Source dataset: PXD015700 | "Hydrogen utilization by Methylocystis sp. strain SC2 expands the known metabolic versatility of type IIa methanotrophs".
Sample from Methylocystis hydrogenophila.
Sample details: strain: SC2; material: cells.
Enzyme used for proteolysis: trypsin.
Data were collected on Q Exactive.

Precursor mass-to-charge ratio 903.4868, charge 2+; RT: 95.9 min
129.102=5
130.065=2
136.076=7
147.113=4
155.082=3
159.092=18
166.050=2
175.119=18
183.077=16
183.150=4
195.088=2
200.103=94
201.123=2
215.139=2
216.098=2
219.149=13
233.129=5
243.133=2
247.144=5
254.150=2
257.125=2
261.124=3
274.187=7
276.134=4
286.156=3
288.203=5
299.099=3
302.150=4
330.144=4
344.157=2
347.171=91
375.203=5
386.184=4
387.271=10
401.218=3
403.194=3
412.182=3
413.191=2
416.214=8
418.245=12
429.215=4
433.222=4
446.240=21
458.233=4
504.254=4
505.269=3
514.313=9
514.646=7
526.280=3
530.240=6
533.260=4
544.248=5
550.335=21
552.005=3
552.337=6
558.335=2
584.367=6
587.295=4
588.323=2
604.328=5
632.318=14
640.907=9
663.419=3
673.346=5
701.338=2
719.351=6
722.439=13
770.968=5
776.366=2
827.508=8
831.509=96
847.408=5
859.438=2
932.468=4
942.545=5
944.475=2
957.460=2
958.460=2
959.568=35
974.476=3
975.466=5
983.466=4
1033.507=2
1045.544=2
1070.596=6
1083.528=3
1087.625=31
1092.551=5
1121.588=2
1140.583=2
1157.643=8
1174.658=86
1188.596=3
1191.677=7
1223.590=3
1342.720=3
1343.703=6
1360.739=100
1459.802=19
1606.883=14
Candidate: AQFVWSQQPAIYLVR
Match confidence: 99%
Close rivals: none close
Mods: none | Formula: C86H128N22O21 | Calculated mass: 1804.9624 Da | Mass error: -1.9 ppm | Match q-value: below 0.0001 | Protein match: Methanol oxidation system protein MoxJ (moxJ, A0ABX6EKQ6) | Precursor neutral mass: 1804.959 Da
Assignments: 136.076 (imm(Y)), 159.092 (imm(W)), 175.119 (y1), 183.077 (b2-NH3), 200.103 (b2), 216.098 (internal SQ), 219.149 (internal FV-CO), 247.144 (internal FV), 257.125 (internal QQ), 274.187 (y2), 276.134 (internal QF), 286.156 (internal VW), 330.144 (b3-NH3), 344.157 (internal SQQ), 347.171 (b3), 375.203 (internal QFV), 387.271 (y3), 418.245 (a4), 429.215 (b4-NH3), 433.222 (internal FVW), 446.240 (b4), 550.335 (y4), 604.328 (a5), 632.318 (b5), 663.419 (y5), 701.338 (b6-H2O), 719.351 (b6), 831.509 (y7), 847.408 (b7), 942.545 (y8-NH3), 957.460 (b8-H2O), 958.460 (b8-H2O M+1), 959.568 (y8), 975.466 (b8), 1070.596 (y9-NH3), 1087.625 (y9), 1174.658 (y10), 1342.720 (y11-H2O), 1343.703 (y11-NH3), 1360.739 (y11), 1459.802 (y12), 1606.883 (y13)